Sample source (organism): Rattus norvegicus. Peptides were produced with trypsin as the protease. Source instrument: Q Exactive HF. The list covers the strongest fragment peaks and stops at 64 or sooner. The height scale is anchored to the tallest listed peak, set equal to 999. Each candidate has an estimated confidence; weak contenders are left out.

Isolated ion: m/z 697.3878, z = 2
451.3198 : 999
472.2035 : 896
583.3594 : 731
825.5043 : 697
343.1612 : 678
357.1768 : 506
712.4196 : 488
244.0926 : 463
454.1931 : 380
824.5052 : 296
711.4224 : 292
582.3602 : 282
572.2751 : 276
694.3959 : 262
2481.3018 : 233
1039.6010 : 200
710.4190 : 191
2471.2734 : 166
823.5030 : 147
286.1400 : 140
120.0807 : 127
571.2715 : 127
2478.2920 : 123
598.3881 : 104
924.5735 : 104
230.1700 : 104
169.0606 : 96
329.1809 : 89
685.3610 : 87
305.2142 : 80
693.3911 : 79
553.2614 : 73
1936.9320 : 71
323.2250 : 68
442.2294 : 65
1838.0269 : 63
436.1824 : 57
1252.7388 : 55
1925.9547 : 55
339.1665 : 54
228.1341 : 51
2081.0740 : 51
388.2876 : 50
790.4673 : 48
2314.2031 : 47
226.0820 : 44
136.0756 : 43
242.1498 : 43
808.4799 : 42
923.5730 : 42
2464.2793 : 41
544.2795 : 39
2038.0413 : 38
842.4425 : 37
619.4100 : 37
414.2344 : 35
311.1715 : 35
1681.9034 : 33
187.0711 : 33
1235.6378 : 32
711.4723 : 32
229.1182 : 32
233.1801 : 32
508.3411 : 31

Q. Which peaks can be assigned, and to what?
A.
  169.06 b_2-H2O
  187.07 b_2
  226.08 b_3-H2O
  228.13 int. GGL
  244.09 b_3
  286.14 int. GLD
  305.21 intact tag
  329.18 a_4
  339.17 b_4-H2O
  343.16 int. GGLD
  357.18 b_4
  451.32 y_1
  454.19 b_5-H2O
  472.20 b_5
  553.26 b_6-H2O
  571.27 b_6
  582.36 y_2
  693.39 y_3-NH3
  710.42 y_3
  823.50 y_4

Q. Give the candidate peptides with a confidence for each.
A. [+42.0106]-SGGLDVLQMK[+304.2071]
Confidence: 0.99

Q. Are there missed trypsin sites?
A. Zero.

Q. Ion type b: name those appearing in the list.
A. b2, b3, b4, b5 and b6.

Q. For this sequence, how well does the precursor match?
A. Theoretical m/z = 697.3876, thus error = +0.2 ppm.

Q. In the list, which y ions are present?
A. y1, y2, y3 and y4.